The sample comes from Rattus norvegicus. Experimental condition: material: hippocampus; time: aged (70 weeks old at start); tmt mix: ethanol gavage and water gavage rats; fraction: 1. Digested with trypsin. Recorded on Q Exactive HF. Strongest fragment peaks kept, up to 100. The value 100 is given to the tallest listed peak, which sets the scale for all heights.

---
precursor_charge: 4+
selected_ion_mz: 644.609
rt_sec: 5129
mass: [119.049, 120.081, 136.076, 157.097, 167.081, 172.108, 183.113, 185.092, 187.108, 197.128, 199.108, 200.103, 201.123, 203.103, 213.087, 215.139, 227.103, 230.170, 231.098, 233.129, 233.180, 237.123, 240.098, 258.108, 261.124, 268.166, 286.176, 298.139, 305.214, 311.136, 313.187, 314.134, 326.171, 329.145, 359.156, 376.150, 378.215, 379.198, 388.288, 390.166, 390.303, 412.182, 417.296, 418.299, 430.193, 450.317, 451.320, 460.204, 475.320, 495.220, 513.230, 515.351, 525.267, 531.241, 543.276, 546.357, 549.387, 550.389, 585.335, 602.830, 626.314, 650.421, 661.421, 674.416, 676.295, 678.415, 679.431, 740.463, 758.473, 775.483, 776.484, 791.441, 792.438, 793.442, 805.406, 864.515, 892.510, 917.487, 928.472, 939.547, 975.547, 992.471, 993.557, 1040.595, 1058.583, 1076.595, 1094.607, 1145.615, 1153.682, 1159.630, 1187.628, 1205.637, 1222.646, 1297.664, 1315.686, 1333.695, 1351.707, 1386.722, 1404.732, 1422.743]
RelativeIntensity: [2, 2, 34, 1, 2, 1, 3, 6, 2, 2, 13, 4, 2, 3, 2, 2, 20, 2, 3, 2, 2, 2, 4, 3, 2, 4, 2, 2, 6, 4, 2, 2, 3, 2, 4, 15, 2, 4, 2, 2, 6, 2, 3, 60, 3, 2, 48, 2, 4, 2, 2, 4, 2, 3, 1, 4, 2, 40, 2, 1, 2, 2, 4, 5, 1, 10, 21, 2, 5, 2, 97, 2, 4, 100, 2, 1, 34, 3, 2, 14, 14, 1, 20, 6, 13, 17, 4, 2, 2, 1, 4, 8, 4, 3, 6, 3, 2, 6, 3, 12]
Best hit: [TMTpro]-LPYDVTTEQALTYPEVK[TMTpro]
ID confidence: 0.99
Intensity explained: 85% | Bond coverage: 15 of 16 | Protein match: IQ motif containing GTPase activating protein 2 (Iqgap2, A0A8I6AM38) | Residues: 1025-1041 | Protein's organism: Rattus norvegicus | Stretches of unproven order: E8-Q9
Labelled peaks: 793.442 -> b(4); 776.484 -> y(4); 418.299 -> b(1); 451.320 -> y(1); 550.389 -> y(2); 892.510 -> b(5); 136.076 -> imm(Y); 679.431 -> y(3); 993.557 -> b(6); 227.103 -> internal PE; 1076.595 -> b(7)-H2O; 376.150 -> internal PYD; 975.547 -> b(6)-H2O; 939.547 -> y(5); 199.108 -> internal PE-CO; 1422.743 -> b(10); 678.415 -> b(3); 1205.637 -> b(8)-H2O; 1040.595 -> y(6); 305.214 -> whole tag; 185.092 -> internal TT-H2O; 390.303 -> a(1); 758.473 -> y(4)-H2O; 515.351 -> b(2); 661.421 -> y(3)-H2O; 200.103 -> internal QA; 240.098 -> internal EQ-H2O; 268.166 -> internal ALT-H2O; 1094.607 -> b(7); 359.156 -> internal TEQ; 311.136 -> internal EQA-H2O; 258.108 -> internal EQ; 231.098 -> internal TE; 326.171 -> internal PEV; 1404.732 -> b(10)-H2O; 1333.695 -> b(9)-H2O; 183.113 -> internal VT-H2O; 430.193 -> internal TEQA; 203.103 -> internal TT; 286.176 -> internal ALT; 313.187 -> internal QAL; 329.145 -> internal EQA; 261.124 -> internal PY; 460.204 -> internal TTEQ; 233.129 -> internal PY-CO; 215.139 -> internal LT; 197.128 -> internal LT-H2O; 1351.707 -> b(9); 1153.682 -> y(7); 201.123 -> internal VT; 213.087 -> internal TE-H2O; 650.421 -> a(3); 390.166 -> internal YPE; 172.108 -> internal QA-CO; 864.515 -> a(5)